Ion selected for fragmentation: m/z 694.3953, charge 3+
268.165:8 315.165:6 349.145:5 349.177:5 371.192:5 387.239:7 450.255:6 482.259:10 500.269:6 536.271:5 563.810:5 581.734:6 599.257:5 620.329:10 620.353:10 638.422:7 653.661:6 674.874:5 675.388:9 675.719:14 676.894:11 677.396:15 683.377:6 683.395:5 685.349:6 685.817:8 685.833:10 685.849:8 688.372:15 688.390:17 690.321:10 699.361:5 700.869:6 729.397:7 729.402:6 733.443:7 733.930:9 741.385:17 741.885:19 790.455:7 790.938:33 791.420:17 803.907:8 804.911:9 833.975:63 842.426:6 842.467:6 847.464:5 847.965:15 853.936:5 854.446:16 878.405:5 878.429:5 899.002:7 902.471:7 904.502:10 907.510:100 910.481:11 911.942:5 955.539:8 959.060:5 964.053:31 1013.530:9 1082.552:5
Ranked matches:
- GPIFSNLILIDEINRAPAK (99%)
Molecular formula: C95H157N25O27
Monoisotopic mass: 2080.1681 Da
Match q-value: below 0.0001
Stretches of unproven order: D11-K19
Interpreted peaks:
  268.165 b3+
  315.165 int(SNL)
  563.810 y10++
  620.353 y11++
  675.388 y18+++
  675.719 y18+++ 13C
  676.894 y12++
  677.396 y12++ 13C
  688.390 p-H2O+++
  729.397 b7+
  733.443 y13++
  790.455 y14++
  833.975 y15++
  842.467 b8+
  899.002 y16-NH3++
  907.510 y16++
  955.539 y17-NH3++
  964.053 y17++
  1013.530 y9+

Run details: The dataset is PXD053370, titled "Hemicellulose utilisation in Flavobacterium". This sample is of Flavobacterium sp. F52 origin. Sample details: material: whole cells; medium: minimal A medium with glucose. Cleavage enzyme: trypsin. Spectrometer: Orbitrap Fusion.